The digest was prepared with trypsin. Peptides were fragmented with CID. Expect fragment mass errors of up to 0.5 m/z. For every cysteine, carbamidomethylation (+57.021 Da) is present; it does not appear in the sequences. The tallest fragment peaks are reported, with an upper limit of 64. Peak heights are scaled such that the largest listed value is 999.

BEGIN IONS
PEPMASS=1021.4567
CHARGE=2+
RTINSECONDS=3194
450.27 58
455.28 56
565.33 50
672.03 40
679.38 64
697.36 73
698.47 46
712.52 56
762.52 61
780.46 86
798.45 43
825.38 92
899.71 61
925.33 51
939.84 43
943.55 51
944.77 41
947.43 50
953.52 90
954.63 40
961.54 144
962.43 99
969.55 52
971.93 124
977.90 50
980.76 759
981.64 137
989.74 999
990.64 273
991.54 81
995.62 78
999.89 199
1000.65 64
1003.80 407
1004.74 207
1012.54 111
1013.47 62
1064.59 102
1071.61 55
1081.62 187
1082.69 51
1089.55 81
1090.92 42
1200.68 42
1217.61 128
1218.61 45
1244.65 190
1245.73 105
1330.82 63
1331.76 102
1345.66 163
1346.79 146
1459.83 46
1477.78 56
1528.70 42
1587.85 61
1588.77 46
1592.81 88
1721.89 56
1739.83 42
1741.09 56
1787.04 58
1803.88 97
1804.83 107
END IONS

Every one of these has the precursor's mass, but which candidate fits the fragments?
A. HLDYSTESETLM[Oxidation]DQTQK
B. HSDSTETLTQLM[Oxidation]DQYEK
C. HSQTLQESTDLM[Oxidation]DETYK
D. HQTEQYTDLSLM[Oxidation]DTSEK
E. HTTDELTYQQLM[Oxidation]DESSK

It is E, HTTDELTYQQLM[Oxidation]DESSK. Count the b and y ions that match: 2 for A, 0 for B, 3 for C, 1 for D and 20 for E.

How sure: secure, 99%
Identified fragments: {"y4": 450.27, "b4": 455.28, "y5": 565.33, "b6-H2O": 679.38, "b6": 697.36, "y6": 712.52, "b7-H2O": 780.46, "b7": 798.45, "y7": 825.38, "b8-H2O": 943.55, "y8": 953.52, "y8 iso1": 954.63, "b8": 961.54, "b8 iso1": 962.43, "p-H2O^2": 1012.54, "y9-NH3": 1064.59, "b9-H2O": 1071.61, "y9": 1081.62, "y9 iso1": 1082.69, "b9": 1089.55, "b10-NH3": 1200.68, "b10": 1217.61, "b10 iso1": 1218.61, "y10": 1244.65, "y10 iso1": 1245.73, "b11": 1330.82, "y11": 1345.66, "y11 iso1": 1346.79, "b12-H2O": 1459.83, "b12": 1477.78, "y13": 1587.85, "y13 iso1": 1588.77, "b13": 1592.81, "b14": 1721.89, "y15": 1803.88, "y15 iso1": 1804.83}